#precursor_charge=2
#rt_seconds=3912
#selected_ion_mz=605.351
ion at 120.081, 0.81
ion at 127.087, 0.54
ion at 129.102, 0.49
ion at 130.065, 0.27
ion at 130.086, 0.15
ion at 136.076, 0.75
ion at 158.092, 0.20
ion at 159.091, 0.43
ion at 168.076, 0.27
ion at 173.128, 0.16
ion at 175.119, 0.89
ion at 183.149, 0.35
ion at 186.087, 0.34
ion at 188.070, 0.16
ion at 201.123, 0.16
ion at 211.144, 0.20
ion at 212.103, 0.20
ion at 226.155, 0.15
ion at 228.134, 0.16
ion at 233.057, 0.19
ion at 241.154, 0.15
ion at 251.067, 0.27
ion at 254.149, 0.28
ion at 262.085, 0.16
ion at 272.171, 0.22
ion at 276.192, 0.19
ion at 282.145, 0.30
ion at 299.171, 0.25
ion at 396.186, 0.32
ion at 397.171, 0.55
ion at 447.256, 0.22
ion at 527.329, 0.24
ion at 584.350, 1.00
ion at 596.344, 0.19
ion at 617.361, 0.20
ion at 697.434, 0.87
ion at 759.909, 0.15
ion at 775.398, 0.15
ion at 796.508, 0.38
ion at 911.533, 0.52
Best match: QGIDVLGPALAR (prob. 99%)
Modifications: none
Monoisotopic mass: 1208.6877 Da
Matched intensity: 47%
Bonds covered: 7 of 11
Protein match: 5-aminoimidazole-4-carboxamide ribonucleotide transformylase (PTSG_04502, F2U8R4)
Protein positions: 19-30
Taxon: Salpingoeca rosetta
Order taken from the database: Q1-G2, P8-A11
Fragment ions: {"158.092": "a2", "168.076": "b2-H2O", "175.119": "y1", "186.087": "b2", "282.145": "b3-NH3", "299.171": "b3", "396.186": "b4-H2O", "397.171": "b4-NH3", "527.329": "y5", "584.350": "y6", "596.344": "prec-H2O^2", "697.434": "y7", "796.508": "y8", "911.533": "y9"}

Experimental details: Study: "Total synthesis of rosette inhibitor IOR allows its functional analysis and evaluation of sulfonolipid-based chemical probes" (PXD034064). Photoaffinity probe (7.5 µM) labelling with UV crosslinking, then click chemistry to biotin-TAMRA. Streptavidin enrichment with on-bead trypsin/Lys-C digestion, or in-gel digestion. Nano-LC on a 50 cm C18 column, DDA on Q Exactive Plus/HF. Protease: trypsin.